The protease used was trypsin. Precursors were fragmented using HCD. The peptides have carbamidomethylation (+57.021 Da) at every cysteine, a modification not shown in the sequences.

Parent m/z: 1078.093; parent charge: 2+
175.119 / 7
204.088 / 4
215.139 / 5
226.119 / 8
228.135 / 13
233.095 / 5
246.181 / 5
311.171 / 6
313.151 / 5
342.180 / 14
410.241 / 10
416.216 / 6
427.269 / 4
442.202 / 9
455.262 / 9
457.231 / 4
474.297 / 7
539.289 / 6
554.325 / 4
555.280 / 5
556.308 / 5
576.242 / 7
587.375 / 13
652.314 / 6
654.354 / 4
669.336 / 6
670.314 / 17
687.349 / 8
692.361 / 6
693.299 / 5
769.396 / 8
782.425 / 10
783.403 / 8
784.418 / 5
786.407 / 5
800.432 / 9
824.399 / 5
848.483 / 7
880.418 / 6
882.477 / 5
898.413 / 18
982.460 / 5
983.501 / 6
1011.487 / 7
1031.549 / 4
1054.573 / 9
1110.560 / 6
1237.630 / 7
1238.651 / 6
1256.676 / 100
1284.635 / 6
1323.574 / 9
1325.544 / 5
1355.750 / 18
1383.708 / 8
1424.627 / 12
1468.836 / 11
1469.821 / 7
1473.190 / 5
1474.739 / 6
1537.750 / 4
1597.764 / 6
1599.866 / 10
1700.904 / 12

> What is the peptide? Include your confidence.
GGINLTMLVPQSELDLDLVK
Assignment confidence: confident

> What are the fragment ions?
215.139 internal LT; 226.119 internal PQ; 228.135 b3; 233.095 internal TM; 246.181 y2; 313.151 internal PQS; 342.180 b4; 427.269 a5; 455.262 b5; 457.231 internal LDLD; 474.297 y4; 539.289 b6-NH3; 555.280 internal PQSEL; 556.308 b6; 587.375 y5; 669.336 b7-H2O; 670.314 b7-NH3; 687.349 b7; 782.425 b8-H2O; 783.403 b8-NH3; 800.432 b8; 882.477 b9-NH3; 1031.549 y9; 1238.651 y11-H2O; 1256.676 y11; 1355.750 y12; 1468.836 y13; 1599.866 y14; 1700.904 y15

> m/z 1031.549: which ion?
m/z 1031.549 is y9: the last 9 residues (SELDLDLVK), charge 1+.

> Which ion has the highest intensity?
m/z 1256.676 = y11; the last 11 residues (PQSELDLDLVK), charge 1+.

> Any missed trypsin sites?
Missed sites: 0.

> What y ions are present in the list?
y2, y4, y5, y9, y11, y12, y13, y14 and y15.